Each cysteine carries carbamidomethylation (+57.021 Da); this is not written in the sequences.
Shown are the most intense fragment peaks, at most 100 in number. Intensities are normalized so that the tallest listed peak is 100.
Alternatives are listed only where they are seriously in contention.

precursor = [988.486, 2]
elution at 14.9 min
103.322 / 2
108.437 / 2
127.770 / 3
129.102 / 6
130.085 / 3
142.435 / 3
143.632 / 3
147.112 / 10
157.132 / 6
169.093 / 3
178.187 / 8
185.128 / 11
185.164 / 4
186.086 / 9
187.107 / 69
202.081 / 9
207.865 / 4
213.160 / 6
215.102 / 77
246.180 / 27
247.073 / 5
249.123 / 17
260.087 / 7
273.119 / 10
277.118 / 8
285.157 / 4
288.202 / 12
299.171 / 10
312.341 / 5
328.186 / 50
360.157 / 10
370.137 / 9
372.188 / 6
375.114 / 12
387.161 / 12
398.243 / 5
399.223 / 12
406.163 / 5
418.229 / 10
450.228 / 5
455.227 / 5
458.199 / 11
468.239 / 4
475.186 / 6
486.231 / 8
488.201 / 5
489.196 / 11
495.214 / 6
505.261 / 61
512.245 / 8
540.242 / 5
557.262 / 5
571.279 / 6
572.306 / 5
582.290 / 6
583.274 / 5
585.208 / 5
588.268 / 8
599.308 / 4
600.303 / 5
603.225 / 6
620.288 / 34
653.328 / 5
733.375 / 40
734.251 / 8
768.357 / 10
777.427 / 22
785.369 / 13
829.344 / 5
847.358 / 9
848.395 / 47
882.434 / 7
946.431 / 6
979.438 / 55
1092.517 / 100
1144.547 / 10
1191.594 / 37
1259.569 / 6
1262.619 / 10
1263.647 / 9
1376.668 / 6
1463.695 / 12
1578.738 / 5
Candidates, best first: {"DVIANSNAVLMDLDSGDVK": 0.99}
PTMs: none
Molecular formula: C82H138N22O32S
Bonds covered: 16 of 18
Measured neutral mass: 1974.957 Da
Order not shown by the fragments: D1-V2, G16-D17
Ion assignments:
1092.517 y10
215.102 b2
187.107 a2
505.261 y5
979.438 y9
328.186 b3
848.395 y8
733.375 y7
1191.594 y11
620.288 y6
246.180 y2
785.369 b8
399.223 b4
387.161 int ANSN
375.114 int DSGD
1463.695 y14
185.128 int IA
360.157 int LMD
273.119 int ANS
418.229 y4
147.112 y1
1262.619 y12
299.171 int IAN
768.357 b8-17
186.086 int AN
202.081 int NS
260.087 int DSG
582.290 b6-18
1376.668 y13
475.186 int MDLD
372.188 int SNAV
157.132 int IA-28
213.160 int VI
129.102 y1-18
583.274 b6-17
247.073 int MD
600.303 b6
572.306 a6
285.157 int NAV
185.164 int VI-28
130.085 y1-17

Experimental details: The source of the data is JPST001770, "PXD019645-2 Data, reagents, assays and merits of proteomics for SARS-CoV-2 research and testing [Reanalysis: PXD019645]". enzyme=trypsin. Spectra from Orbitrap Fusion Lumos.